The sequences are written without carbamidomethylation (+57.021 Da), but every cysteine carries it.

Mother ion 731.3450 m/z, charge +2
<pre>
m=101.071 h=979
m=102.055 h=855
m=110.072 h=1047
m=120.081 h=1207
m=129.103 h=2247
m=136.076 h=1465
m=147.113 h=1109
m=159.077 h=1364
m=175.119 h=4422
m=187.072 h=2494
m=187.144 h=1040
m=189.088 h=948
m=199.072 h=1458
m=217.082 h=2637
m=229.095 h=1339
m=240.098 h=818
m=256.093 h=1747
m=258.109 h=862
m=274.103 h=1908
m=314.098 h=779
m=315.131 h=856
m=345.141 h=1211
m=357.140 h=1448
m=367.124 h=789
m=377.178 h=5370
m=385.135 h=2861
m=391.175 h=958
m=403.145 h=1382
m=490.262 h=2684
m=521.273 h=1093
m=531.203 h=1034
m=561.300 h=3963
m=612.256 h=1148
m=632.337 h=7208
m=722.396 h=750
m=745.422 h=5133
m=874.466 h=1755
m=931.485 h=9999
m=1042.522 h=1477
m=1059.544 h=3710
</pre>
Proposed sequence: ADSEQGEIAAISDR
Posterior probability: 99%
Other candidates: none
Protein match: Uncharacterized protein (Esi_0058_0012, D7G4Q7)
Protein's organism: Ectocarpus siliculosus
Order not shown by the fragments: A1-D2, S12-D13
Interpreted peaks: Q immonium at 101.071, E immonium at 102.055, a2 at 159.077, y1 at 175.119, b2 at 187.072, internal-SE-CO at 189.088, internal-SE-H2O at 199.072, internal-SE at 217.082, internal-EQ-H2O at 240.098, b3-H2O at 256.093, internal-EQ at 258.109, b3 at 274.103, internal-EQG at 315.131, internal-SEQ at 345.141, y3 at 377.178, b4-H2O at 385.135, b4 at 403.145, y4 at 490.262, y10-H2O++ at 521.273, b5 at 531.203, y5 at 561.300, y6 at 632.337, y7 at 745.422, y8 at 874.466, y9 at 931.485, y10-NH3 at 1042.522, y10 at 1059.544

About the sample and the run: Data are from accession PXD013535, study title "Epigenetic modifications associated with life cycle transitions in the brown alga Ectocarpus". Taxonomy: Ectocarpus siliculosus. Recorded for this sample: strain: Ec32; material: histones from isolated nuclei; extract: acid-extracted histones, SDS-PAGE gel band, protease digest. Proteins were cut into peptides with trypsin. Setup: Q Exactive HF-X, HCD.